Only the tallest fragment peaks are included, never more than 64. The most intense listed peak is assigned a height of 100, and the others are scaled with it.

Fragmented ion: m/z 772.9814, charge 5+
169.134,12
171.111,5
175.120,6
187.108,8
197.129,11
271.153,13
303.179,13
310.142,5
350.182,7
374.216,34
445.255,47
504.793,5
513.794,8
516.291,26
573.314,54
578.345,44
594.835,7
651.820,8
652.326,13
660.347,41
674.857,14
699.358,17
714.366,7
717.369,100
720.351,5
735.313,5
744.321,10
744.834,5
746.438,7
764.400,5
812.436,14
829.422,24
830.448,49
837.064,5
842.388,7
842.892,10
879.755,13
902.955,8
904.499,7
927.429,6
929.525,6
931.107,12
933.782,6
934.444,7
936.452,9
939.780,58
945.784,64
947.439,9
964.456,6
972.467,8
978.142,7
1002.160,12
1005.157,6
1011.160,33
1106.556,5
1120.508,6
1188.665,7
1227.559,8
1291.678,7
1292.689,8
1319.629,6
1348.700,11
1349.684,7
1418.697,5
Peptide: NRPPLPAGTNSK[+58.0055]GPPDFSSDEEREPTPVLGSGAAAAGR
Confidence: 0.70
Measured neutral mass: 3859.871 Da
Marked peaks:
169.13: PV-CO internal
175.12: y1
197.13: PV internal
271.15: b2
303.18: y3
310.14: PPD internal
350.18: y9-H2O++
374.22: y4
445.26: y5
504.79: y12-H2O++
513.79: y12++
516.29: y6
573.31: y7
578.35: b5
660.35: y8
674.86: b13++
699.36: y9-H2O
717.37: y9
746.44: b7
812.44: y10-H2O
829.42: b16++
830.45: y10
879.76: b24+++
902.96: b17++
904.50: b9
929.53: y11
945.78: b26+++
978.14: b27+++
1011.16: b28+++
1291.68: b12
1292.69: b12 isotope
1348.70: b13

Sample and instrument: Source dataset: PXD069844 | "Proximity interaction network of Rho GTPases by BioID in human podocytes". Species sampled: Homo sapiens. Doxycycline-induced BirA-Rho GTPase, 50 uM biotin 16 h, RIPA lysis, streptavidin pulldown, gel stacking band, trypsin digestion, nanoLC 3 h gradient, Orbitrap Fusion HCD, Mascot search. The sample: material: immortalized podocytes, streptavidin pulldown; treatment: BioID bait Rac1; genotype: nucleotide-free mutant. Peptides were generated by digestion with trypsin. Instrument | Orbitrap Fusion.